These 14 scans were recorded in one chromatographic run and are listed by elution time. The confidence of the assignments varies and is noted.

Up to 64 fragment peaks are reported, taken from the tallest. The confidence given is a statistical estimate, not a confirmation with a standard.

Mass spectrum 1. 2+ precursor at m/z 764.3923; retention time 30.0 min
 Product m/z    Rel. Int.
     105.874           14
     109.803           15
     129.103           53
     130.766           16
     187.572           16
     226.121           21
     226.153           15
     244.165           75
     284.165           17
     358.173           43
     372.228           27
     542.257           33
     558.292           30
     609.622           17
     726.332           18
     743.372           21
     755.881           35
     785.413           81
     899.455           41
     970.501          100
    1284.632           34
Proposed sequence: KNN[+0.9840]TVANPTSQQPK (more likely than not, 80%); else KN[+0.9840]NTVANPTSQQPK (less likely, 5%)
Fragment annotation under the best match:
mz,ion
129.10,y1-H2O
226.12,b2-NH3
244.17,y2
358.17,b3
372.23,y3
542.26,int(PTSQQ)
558.29,b5
726.33,b7-NH3
743.37,b7
755.88,precursor-NH3^2
785.41,y7
899.46,y8
970.50,y9
1284.63,b12

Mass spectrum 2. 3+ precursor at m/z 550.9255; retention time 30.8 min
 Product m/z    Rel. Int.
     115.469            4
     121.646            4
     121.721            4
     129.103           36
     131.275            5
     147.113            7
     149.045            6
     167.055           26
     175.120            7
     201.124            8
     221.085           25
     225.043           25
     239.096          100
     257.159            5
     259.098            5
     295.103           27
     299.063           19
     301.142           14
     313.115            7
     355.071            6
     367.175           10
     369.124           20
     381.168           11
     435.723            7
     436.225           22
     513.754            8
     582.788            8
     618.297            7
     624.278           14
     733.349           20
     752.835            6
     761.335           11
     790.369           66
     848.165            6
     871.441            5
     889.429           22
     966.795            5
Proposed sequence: KQDDHHVGPSASSER picked at isotope +1 (highly likely, 90%)
Theoretical neutral mass: 1648.7554 Da
Fragment annotation:
mz,ion
175.12,y1
257.16,b2
367.18,y7^2
381.17,b6^2
436.23,y9-H2O^2
513.75,y10^2
624.28,b5
733.35,y7
752.84,y14-NH3^2
761.34,b6
790.37,y8
871.44,y9-H2O
889.43,y9

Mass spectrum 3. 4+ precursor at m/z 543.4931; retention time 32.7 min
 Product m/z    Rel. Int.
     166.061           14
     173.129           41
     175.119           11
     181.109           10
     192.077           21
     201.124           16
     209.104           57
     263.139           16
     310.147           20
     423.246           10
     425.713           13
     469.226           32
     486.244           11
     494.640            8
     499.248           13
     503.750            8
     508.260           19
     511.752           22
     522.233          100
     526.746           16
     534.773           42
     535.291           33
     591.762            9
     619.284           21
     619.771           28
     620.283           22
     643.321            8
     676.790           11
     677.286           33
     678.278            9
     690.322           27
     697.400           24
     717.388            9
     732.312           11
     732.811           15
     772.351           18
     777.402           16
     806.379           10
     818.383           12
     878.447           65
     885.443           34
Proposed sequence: RYSDPAQNGEDSSGSGGSSRR picked at isotope +1 (highly likely, 90%); else RYSDPAQN[+0.9840]GEDSSGSGGSSRR (less likely, 5%)
Theoretical neutral mass: 2168.9431 Da
Fragment annotation under the best match:
mz,ion
175.12,y1
310.15,b5^2
425.71,y9^2
469.23,y10^2
522.23,b4
526.75,y11^2
619.28,b5
619.77,y13^2
620.28,b5+i
676.79,y14^2
677.29,y14^2+i
690.32,b6
732.31,y15-NH3^2
732.81,b14^2
818.38,b7

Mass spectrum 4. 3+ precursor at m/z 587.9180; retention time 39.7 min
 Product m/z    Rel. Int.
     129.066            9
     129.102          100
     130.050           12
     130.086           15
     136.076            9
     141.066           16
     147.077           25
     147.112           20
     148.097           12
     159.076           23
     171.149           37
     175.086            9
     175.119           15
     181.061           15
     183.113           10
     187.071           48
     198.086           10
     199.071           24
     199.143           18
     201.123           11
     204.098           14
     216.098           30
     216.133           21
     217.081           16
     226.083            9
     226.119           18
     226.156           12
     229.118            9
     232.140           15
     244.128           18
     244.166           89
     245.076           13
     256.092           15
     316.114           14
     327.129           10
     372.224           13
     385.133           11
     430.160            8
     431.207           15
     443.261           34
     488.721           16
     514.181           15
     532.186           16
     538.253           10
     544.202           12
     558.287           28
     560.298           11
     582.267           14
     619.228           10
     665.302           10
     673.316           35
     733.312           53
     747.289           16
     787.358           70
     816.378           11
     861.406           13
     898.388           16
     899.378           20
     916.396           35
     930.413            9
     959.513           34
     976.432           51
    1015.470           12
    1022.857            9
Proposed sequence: ADESESQVENN[+0.9840]DAQPK (almost certain, 98%)
Theoretical neutral mass: 1760.7337 Da
Fragment annotation:
mz,ion
129.10,y1-H2O
130.09,y1-NH3
147.11,y1
159.08,a2
187.07,b2
198.09,int(SQ-H2O)
199.07,int(ES-H2O)
201.12,int(VE-CO)
216.10,int(SQ)
217.08,int(ES)
226.12,int(QP)
226.16,y2-H2O
229.12,int(VE)
244.17,y2
245.08,int(DE)
316.11,b3
372.22,y3
385.13,b4-H2O
430.16,int(N[+0.9840]DAQ)
443.26,y4
514.18,b5-H2O
532.19,b5
558.29,y5
673.32,y6
787.36,y7
898.39,y8-H2O
899.38,y8-NH3
916.40,y8
1015.47,y9

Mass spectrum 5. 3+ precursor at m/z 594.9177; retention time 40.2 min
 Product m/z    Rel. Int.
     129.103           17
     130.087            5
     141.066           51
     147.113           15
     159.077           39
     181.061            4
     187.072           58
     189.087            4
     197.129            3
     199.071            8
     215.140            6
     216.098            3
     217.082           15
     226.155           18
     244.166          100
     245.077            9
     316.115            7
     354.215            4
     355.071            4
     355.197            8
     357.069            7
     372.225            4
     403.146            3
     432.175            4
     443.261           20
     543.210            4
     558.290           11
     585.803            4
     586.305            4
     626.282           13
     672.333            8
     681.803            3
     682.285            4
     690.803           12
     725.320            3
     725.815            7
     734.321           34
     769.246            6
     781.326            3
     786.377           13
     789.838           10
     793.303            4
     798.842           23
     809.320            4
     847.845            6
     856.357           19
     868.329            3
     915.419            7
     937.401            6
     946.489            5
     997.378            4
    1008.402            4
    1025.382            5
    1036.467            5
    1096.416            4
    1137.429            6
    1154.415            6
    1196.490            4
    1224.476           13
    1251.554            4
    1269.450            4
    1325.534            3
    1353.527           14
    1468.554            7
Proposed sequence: ADESESQVENNDAQPK and a sodium ion in place of a proton (+21.982 Da), position not fixed by the fragments (highly likely, 90%)
Fragment annotation:
mz,ion
129.10,y1-H2O
130.09,y1-NH3
147.11,y1
159.08,a2
187.07,b2
189.09,int(ES-CO)
199.07,int(ES-H2O)
216.10,int(SQ)
217.08,int(ES)
226.16,y2-H2O
244.17,y2
245.08,int(DE)
316.12,b3
354.22,y3-H2O
355.20,y3-NH3
372.23,y3
403.15,b4
432.18,int(SESQ)
443.26,y4
558.29,y5
626.28,y11^2
672.33,y6
681.80,y12-H2O^2
682.29,y12-NH3^2
690.80,y12^2
725.32,y13-H2O^2
725.82,y13-NH3^2
734.32,y13^2
786.38,y7
789.84,y14-H2O^2
798.84,y14^2
847.85,y15-NH3^2
856.36,y15^2
937.40,y8
997.38,b9
1036.47,y9
1251.55,y11

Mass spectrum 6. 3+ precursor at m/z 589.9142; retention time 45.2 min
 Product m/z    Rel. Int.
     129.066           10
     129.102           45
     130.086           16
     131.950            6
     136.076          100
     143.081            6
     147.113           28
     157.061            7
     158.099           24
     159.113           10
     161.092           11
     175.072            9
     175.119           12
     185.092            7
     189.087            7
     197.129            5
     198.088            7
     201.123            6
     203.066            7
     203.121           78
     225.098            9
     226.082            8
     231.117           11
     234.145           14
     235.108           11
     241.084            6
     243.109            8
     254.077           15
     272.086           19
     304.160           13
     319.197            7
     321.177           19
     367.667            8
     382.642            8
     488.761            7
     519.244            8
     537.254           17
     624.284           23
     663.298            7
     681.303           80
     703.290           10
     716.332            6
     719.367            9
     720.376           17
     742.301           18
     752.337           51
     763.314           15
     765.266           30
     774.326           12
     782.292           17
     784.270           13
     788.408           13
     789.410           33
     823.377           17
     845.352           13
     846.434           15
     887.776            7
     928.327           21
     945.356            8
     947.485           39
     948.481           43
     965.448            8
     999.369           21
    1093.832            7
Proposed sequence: QNTTAEDYAAGSSESSK with a sodium ion in place of a proton (+21.982 Da) (unlocalised) (highly likely, 90%)
Fragment annotation:
mz,ion
129.07,int(AG)
129.10,y1-H2O
130.09,y1-NH3
136.08,imm Y
143.08,int(AA)
147.11,y1
157.06,int(SS-H2O)
161.09,y3^2
175.07,int(SS)
225.10,b2-H2O
226.08,b2-NH3
234.15,y2
235.11,int(YA)
243.11,b2
321.18,y3
367.67,y8-H2O^2
519.24,y5-H2O
537.25,y5
624.28,y6
663.30,y7-H2O
681.30,y7
752.34,y8
763.31,y15^2
765.27,b7-NH3
782.29,b7
823.38,y9
928.33,b8-NH3
945.36,b8
999.37,b9-NH3

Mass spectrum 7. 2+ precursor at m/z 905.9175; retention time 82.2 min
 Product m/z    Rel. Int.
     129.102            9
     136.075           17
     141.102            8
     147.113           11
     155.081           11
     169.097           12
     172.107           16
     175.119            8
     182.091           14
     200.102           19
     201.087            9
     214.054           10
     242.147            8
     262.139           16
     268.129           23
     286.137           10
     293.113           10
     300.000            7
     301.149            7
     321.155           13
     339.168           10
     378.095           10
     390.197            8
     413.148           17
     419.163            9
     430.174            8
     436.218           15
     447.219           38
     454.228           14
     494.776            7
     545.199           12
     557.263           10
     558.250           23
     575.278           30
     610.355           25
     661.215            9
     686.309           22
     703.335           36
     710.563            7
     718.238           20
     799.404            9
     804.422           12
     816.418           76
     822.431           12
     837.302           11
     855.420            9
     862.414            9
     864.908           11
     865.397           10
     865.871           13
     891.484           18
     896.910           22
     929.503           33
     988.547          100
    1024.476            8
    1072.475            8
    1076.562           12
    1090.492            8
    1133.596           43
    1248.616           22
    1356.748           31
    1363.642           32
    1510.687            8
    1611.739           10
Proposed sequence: QATM[+15.9949]N[+0.9840]DGFILQQGQDK (almost certain, 99%)
Theoretical neutral mass: 1809.8203 Da
Fragment annotation:
mz,ion
129.10,y1-H2O
147.11,y1
172.11,a2
182.09,b2-H2O
200.10,b2
242.15,int(LQ)
262.14,y2
301.15,b3
378.10,int(M[+15.9949]N[+0.9840]D)
390.20,y3
430.17,b4-H2O
447.22,y4
545.20,b5-H2O
557.26,y5-H2O
558.25,y5-NH3
575.28,y5
661.22,b6-NH3
686.31,y6-NH3
703.34,y6
718.24,b7-NH3
816.42,y7
896.91,precursor-H2O^2
929.50,y8
1076.56,y9
1090.49,b10-H2O
1133.60,y10
1248.62,y11
1363.64,y12
1510.69,y13
1611.74,y14

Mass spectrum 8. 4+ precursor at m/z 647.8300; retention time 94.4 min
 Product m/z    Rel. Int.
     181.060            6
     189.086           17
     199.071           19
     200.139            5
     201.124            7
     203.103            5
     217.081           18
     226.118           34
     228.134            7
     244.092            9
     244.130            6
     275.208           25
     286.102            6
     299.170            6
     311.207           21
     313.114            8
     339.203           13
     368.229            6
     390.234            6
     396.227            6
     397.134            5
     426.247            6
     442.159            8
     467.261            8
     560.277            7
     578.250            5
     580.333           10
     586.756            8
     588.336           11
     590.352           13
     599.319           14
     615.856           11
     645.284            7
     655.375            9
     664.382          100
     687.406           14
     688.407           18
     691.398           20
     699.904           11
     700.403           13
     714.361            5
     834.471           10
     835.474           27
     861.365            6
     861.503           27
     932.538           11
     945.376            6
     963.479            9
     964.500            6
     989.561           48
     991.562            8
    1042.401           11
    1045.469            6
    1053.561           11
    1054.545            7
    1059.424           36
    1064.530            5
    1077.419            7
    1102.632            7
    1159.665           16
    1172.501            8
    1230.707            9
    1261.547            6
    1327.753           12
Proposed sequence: ESSEN[+0.9840]GKTENLAPAGLGAGLTSLDKK (highly likely, 90%)
Theoretical neutral mass: 2587.2977 Da
Fragment annotation:
mz,ion
189.09,a2
199.07,b2-H2O
200.14,int(NL-CO)
201.12,int(SL)
217.08,b2
226.12,int(PAG)
228.13,int(NL)
244.09,int(EN)
244.13,int(DK)
275.21,y2
286.10,b3-H2O
299.17,int(NLA)
339.20,int(PAGL)
390.23,y3
467.26,int(PAGLGA)
580.33,y12^2
586.76,b11-H2O^2
590.35,y5
615.86,y13^2
655.38,y14-H2O^2
664.38,y14^2
691.40,y6
699.90,y15^2
700.40,y15^2+i
861.50,y8
932.54,y9
945.38,b9-H2O
989.56,y10
1059.42,b10-H2O
1077.42,b10
1102.63,y11
1159.67,y12
1172.50,b11-H2O
1230.71,y13
1261.55,b12
1327.75,y14

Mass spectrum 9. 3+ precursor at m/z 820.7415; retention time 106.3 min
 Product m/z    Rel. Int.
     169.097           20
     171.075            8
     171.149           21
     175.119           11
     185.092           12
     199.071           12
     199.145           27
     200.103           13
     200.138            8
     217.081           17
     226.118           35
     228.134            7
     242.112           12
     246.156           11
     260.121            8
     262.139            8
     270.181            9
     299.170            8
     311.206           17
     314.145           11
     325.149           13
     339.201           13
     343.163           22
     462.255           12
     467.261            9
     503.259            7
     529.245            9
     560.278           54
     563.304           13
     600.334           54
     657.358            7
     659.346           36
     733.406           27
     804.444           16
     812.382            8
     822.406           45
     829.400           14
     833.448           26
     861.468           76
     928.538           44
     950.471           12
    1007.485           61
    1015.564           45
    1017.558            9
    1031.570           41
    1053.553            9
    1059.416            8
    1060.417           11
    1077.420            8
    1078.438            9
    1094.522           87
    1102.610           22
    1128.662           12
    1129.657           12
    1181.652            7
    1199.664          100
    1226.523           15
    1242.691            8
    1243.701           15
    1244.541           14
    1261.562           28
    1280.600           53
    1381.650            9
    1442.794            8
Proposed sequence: ESSEN[+0.9840]GKTENLAPAGLGAGLTSLDK (more likely than not, 65%); else ESSENGKTEN[+0.9840]LAPAGLGAGLTSLDK (less likely, 15%); else something unlisted (less likely, 20%)
Fragment annotation under the best match:
mz,ion
199.07,b2-H2O
217.08,b2
226.12,int(PAG)
228.13,int(GLG)
262.14,y2
299.17,int(NLA)
339.20,int(PAGL)
462.26,y4
467.26,int(PAGLGA)
563.30,y5
600.33,y13^2
733.41,y7
804.44,y8
861.47,y9
1031.57,y11
1059.42,b10-H2O
1102.61,y12
1181.65,y13-H2O
1199.66,y13
1261.56,b12

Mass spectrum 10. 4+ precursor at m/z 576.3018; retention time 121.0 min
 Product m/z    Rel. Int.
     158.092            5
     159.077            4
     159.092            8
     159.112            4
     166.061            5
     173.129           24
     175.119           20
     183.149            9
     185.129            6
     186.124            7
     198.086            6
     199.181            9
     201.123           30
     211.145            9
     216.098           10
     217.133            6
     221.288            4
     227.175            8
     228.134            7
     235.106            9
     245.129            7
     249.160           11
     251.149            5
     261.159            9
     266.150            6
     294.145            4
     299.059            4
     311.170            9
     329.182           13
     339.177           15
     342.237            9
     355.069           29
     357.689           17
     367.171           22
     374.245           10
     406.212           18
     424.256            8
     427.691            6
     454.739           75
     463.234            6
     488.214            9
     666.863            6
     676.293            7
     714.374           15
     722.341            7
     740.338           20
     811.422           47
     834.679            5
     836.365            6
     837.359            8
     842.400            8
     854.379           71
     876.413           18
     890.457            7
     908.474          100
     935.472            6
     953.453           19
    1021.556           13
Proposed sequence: ASAHPFENVQSLLPPHSW[+15.9949]LR (less likely, 35%); else something unlisted (more likely than not, 65%)
Fragment annotation:
mz,ion
158.09,y1-NH3
159.08,b2
159.09,imm W
173.13,int(SL-CO)
175.12,y1
183.15,int(LP-CO)
198.09,int(QS-H2O)
199.18,int(LL-CO)
201.12,int(SL)
211.15,int(LP)
216.10,int(QS)
217.13,int(PF-CO)
227.18,int(LL)
228.13,int(VQ)
245.13,int(PF)
311.17,int(QSL-H2O)
329.18,int(QSL)
339.18,a4
357.69,y5^2
367.17,b4
406.21,y6^2
427.69,b8^2
454.74,y7^2
488.21,int(PFEN)
666.86,y11-NH3^2
714.37,y5
740.34,b7
811.42,y6
836.37,b8-H2O
837.36,b8-NH3
854.38,b8
890.46,y7-H2O
908.47,y7
953.45,b9
1021.56,y8

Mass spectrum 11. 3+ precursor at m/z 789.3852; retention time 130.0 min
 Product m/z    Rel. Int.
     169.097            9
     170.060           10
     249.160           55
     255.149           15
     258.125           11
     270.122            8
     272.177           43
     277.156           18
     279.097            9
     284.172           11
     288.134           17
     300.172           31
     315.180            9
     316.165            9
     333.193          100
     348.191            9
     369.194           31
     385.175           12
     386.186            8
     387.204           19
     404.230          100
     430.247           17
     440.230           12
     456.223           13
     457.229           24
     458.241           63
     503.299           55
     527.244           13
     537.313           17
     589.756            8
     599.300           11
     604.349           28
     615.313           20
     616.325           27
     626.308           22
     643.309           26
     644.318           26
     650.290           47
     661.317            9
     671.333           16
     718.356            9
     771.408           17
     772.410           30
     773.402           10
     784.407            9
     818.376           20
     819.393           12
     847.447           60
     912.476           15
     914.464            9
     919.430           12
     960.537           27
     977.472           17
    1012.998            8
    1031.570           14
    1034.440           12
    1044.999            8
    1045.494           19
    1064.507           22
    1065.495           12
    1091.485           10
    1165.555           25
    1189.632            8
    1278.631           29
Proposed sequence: YLAMVLYHAGDM[+15.9949]AGAIMQQHK picked at isotope +2 (about even, 40%); else YLAM[+15.9949]VLYHAGDMAGAIMQQHK picked at isotope +2 (less likely, 25%); else something unlisted (less likely, 35%)
Fragment annotation under the best match:
mz,ion
249.16,a2
277.16,b2
284.17,y2
348.19,b3
671.33,y5
784.41,y6
912.48,y8

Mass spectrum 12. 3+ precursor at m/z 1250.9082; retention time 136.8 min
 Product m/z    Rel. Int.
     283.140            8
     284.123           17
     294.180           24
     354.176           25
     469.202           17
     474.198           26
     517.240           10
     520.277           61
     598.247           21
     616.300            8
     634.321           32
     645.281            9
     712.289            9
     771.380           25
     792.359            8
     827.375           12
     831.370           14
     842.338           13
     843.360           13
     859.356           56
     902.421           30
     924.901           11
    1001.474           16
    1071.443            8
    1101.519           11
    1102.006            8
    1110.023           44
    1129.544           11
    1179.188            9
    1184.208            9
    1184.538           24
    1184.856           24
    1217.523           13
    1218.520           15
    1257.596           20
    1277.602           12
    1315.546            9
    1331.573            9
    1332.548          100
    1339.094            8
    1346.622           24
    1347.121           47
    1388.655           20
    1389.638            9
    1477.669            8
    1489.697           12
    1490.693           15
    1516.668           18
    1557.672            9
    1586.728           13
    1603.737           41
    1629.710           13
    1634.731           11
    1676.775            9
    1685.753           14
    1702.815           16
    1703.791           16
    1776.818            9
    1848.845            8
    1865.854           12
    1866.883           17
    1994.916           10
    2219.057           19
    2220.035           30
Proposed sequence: SIPNAGQEGGFPN[+0.9840]FDPQQYVNTMQQVMHNPEFK (highly likely, 95%)
Theoretical neutral mass: 3749.6879 Da
Fragment annotation:
mz,ion
283.14,int(PNA)
294.18,y2
354.18,int(PQQ)
469.20,int(DPQQ)
517.24,int(PQQY)
520.28,y4
616.30,y5-H2O
634.32,y5
771.38,y6
902.42,y7
1001.47,y8
1101.52,y18-NH3^2
1110.02,y18^2
1129.54,y9
1184.21,y31^3
1184.54,y31^3+i
1257.60,y10
1347.12,y22^2
1388.66,y11
1477.67,y25^2
1489.70,y12
1490.69,y12+i
1586.73,y13-NH3
1603.74,y13
1629.71,b16
1634.73,y28^2
1685.75,y14-NH3
1702.82,y14
1848.85,y15-NH3
1865.85,y15
2219.06,y18

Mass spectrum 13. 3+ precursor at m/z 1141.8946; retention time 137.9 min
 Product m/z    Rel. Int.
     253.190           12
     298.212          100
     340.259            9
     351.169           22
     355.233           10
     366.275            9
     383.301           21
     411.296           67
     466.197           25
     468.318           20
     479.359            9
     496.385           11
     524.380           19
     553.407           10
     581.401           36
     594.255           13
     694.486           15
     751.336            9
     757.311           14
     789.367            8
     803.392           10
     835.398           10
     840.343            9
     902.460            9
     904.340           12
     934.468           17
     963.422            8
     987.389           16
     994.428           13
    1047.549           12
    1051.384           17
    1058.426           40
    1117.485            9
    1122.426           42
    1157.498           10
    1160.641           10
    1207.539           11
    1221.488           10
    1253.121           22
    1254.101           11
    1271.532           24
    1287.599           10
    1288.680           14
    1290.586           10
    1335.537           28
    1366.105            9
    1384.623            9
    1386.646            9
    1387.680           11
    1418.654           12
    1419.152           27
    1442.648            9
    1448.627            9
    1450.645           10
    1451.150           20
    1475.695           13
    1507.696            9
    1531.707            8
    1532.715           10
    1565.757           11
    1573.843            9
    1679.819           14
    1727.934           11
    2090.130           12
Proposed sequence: ALLLLGLSSGPDHPDVAATFINVAMM[+31.9898]YQDM[+15.9949]GK (less likely, 25%); else ALLLLGLSSGPDHPDVAATFINVAM[+31.9898]MYQDM[+15.9949]GK (less likely, 15%); else something unlisted (about even, 60%)
Fragment annotation under the best match:
mz,ion
298.21,b3
340.26,int(LLL)
351.17,y3
383.30,a4
411.30,b4
466.20,y4
496.39,a5
524.38,b5
553.41,a6
581.40,b6
594.26,y5
694.49,b7
757.31,y6
987.39,y8-CH4SO
1051.38,y8
1058.43,y9-CH4SO
1122.43,y9
1157.50,y10-CH4SO
1221.49,y10
1271.53,y11-CH4SO
1335.54,y11
1384.62,y12-CH4SO
1418.65,y27-CH4SO^2
1419.15,y27-CH4SO^2+i
1448.63,y12
1450.65,y27^2
1451.15,y27^2+i
1727.93,b18

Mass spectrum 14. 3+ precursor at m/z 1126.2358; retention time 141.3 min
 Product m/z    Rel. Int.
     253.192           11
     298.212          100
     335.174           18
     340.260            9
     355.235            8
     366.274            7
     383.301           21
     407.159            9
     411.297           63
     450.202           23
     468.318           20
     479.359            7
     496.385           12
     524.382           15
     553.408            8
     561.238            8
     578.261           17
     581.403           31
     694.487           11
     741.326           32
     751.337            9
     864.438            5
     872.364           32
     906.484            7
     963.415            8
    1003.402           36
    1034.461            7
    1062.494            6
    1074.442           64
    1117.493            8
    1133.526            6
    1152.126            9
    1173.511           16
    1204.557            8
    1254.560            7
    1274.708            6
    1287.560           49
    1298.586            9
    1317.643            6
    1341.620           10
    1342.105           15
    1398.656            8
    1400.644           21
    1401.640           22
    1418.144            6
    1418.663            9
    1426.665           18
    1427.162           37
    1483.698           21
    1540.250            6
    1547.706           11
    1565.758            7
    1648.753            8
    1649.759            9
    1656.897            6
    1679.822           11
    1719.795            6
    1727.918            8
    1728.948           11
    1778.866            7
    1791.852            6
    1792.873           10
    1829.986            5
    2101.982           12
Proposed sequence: ALLLLGLSSGPDHPDVAATFINVAMMYQDMGK picked at isotope +1 (almost certain, 99%)
Theoretical neutral mass: 3374.6713 Da
Fragment annotation:
mz,ion
298.21,b3
335.17,y3
340.26,int(LLL)
383.30,a4
407.16,int(YQD)
411.30,b4
450.20,y4
496.39,a5
524.38,b5
553.41,a6
561.24,y5-NH3
578.26,y5
581.40,b6
694.49,b7
741.33,y6
872.36,y7
1003.40,y8
1074.44,y9
1173.51,y10
1274.71,b13
1287.56,y11
1400.64,y12
1401.64,y12+i
1418.14,y27-NH3^2
1426.67,y27^2
1427.16,y27^2+i
1547.71,y13
1648.75,y14
1649.76,y14+i
1656.90,b17
1719.80,y15
2101.98,y19

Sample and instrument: The sample derives from Arabidopsis thaliana. Digest: trypsin. What were the spectra measured on? Q Exactive Plus.